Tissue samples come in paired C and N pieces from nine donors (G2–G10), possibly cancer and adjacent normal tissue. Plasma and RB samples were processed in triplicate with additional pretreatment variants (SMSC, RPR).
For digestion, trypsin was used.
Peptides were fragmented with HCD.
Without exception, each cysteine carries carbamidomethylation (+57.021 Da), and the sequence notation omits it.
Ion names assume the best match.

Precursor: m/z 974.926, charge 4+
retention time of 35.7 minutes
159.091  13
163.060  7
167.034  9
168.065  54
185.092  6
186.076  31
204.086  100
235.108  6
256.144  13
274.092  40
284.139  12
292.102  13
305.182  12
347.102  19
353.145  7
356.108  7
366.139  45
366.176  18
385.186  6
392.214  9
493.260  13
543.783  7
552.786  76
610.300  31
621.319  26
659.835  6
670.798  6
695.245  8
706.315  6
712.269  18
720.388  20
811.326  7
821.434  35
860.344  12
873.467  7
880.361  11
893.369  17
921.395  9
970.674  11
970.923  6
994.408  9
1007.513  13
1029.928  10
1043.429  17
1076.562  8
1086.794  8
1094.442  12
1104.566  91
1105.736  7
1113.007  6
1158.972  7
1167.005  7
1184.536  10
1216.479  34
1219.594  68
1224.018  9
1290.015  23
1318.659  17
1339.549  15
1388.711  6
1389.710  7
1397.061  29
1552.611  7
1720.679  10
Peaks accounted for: 1104.566 y10 | 552.786 y10++ | 1219.594 y11 | 821.434 y8 | 1216.479 b24++ | 610.300 y11++ | 1397.061 b27++ | 621.319 y6 | 1290.015 b25++ | 720.388 y7 | 347.102 b3 | 712.269 b7 | 366.176 internal PPGN | 1318.659 y12 | 1339.549 b26++ | 1007.513 y9 | 159.091 imm(W) | 256.144 internal PW-CO | 493.260 y5 | 284.139 internal PW | 305.182 y3 | 1094.442 b22++ | 970.674 prec-NH3++++ | 880.361 b9 | 1029.928 b21++ | 994.408 b20++ | 392.214 y4 | 695.245 b7-NH3 | 1158.972 b23++ | 543.783 y10-H2O++ | 970.923 prec-NH3++++ 13C | 385.186 internal PWT | 659.835 y12++
Peptide matches:
  ADCPPGNPAPTSN(deam)HGPDATEAEEDFVDPWTVQTSSAK, moderate, 80%